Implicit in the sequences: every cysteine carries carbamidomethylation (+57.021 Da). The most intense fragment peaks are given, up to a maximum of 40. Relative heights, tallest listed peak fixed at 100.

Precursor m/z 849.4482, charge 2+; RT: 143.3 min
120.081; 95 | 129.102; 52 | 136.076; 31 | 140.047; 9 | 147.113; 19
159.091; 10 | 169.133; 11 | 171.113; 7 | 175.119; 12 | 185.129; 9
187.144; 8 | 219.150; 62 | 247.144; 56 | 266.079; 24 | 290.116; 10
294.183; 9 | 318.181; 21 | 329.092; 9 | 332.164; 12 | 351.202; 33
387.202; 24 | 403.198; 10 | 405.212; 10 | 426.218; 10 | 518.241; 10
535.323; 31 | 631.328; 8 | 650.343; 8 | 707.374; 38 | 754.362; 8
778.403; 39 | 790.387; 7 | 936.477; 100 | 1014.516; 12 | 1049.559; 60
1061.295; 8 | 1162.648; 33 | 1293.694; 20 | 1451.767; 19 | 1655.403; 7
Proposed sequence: FVASMLLSAAGDALGFK
Match probability: 0.99
Runners-up: none found
PTMs: none; Formula: C78H124N18O22S; Mass error: -2.3 ppm; Explained intensity: 83%; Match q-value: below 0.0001; Observed mass: 1696.882 Da; Stretches of unproven order: F1-V2, S8-A9, A13-L14
Matched peaks:
147.113  y1 +K
294.183  y2 +F
351.202  y3 +G
535.323  y5 +AL
650.343  y6 +D
707.374  y7 +G
778.403  y8 +A
936.477  y10 +SA
1049.559  y11 +L
1162.648  y12 +L
1293.694  y13 +M
1451.767  y15 +AS
247.144  b2 +FV
318.181  b3 +A
405.212  b4 +S
129.102  y1-18
387.202  b4-18
518.241  b5-18
631.328  b6-18
219.150  a2
171.113  int. VA
185.129  int. AL
290.116  int. ASM
332.164  int. SML
403.198  int. ASML
120.081  immonium F

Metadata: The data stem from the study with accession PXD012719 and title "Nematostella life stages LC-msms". This one is from Nematostella vectensis. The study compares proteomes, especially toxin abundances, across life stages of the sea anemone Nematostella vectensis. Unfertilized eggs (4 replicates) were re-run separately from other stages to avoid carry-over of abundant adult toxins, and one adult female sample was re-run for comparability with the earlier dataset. The proteins underwent trypsin digestion. Run on Q Exactive, fragmented with HCD.